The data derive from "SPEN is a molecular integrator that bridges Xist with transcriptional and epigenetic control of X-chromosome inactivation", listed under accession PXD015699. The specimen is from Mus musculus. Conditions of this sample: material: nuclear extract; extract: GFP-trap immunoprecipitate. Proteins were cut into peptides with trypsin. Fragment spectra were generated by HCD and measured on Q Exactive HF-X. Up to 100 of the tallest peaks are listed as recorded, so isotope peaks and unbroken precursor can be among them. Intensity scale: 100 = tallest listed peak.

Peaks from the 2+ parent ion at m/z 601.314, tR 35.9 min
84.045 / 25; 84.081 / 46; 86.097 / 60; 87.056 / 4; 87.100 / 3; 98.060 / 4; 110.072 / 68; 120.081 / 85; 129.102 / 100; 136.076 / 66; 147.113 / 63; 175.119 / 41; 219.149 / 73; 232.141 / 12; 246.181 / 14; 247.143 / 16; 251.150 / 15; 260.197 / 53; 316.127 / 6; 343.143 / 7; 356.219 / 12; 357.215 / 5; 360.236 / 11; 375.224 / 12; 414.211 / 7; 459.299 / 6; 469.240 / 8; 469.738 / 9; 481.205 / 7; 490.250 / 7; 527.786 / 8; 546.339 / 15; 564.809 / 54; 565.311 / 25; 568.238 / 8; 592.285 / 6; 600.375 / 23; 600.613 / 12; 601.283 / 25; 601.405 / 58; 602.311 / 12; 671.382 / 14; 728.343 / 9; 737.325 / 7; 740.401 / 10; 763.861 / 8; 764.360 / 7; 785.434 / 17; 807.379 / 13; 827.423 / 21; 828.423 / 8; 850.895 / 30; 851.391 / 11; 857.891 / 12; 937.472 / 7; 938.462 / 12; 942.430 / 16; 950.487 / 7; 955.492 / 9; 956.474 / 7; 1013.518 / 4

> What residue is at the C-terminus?
K (lysine).

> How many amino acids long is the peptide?
It has 10 residues.

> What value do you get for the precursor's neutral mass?
M = (m/z − 1.00728) × 2 = 1200.613 Da.

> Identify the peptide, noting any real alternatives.
FVQSHLDDLK
Conf.: almost certain

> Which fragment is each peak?
y_1 = 147.11 | y_2 = 260.20 | y_3 = 375.22 | y_4 = 490.25 | y_6 = 740.40 | y_7 = 827.42 | y_8 = 955.49 | y_9²⁺ = 527.79 | b_2 = 247.14 | b_7²⁺ = 414.21 | b_8 = 942.43 | y_1-H2O = 129.10 | y_3-H2O = 357.22 | y_8-H2O = 937.47 | y_8-NH3 = 938.46 | y_8-H2O²⁺ = 469.24 | y_8-NH3²⁺ = 469.74 | a_2 = 219.15 | internal HL = 251.15 | internal HLDD = 481.21 | immonium Q-NH3 = 84.05 | immonium K-NH3 = 84.08 | immonium L/I = 86.10 | immonium H = 110.07 | immonium F = 120.08 | immonium L/I M+1 = 87.10 | y_7 M+1 = 828.42

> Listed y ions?
y1, y2, y3, y4, y6, y7, y8 and y9.

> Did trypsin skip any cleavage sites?
The peptide contains none.